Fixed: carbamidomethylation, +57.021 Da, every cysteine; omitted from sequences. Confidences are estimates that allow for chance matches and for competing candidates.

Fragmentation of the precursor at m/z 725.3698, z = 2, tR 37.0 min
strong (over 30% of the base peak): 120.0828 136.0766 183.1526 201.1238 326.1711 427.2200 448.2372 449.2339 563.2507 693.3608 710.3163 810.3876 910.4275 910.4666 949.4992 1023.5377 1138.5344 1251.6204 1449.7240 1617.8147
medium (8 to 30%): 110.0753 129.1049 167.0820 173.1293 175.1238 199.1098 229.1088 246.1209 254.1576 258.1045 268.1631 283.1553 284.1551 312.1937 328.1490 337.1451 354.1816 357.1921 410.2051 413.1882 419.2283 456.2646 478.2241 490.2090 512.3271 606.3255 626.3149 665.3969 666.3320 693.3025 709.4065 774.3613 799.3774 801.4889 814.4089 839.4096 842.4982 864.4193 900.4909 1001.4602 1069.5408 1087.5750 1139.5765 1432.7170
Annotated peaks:
ion	m/z
y3 +LCR	448.2372
y4 +D	563.2507
y5 +F	710.3163
y7 +TV	910.4275
y8 +I	1023.5377
y9 +D	1138.5344
y10 +L	1251.6204
y10²⁺	626.3149
b2 +TP	199.1098
b3 +L	312.1937
b4 +D	427.2200
y5-NH3	693.3025
y11-NH3²⁺	666.3320
parent	1449.7240
imm F	120.0828
Sequence: TPLDITVFDLCR - firm, 99%
Calculated mass: 1448.7334 Da
Share of listed intensity explained: 37%
Bond coverage: 7 of 11

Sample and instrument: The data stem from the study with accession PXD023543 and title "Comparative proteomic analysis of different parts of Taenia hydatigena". In terms of species, the sample is from Taenia hydatigena. Cleaved with trypsin. Recorded on TripleTOF 5600.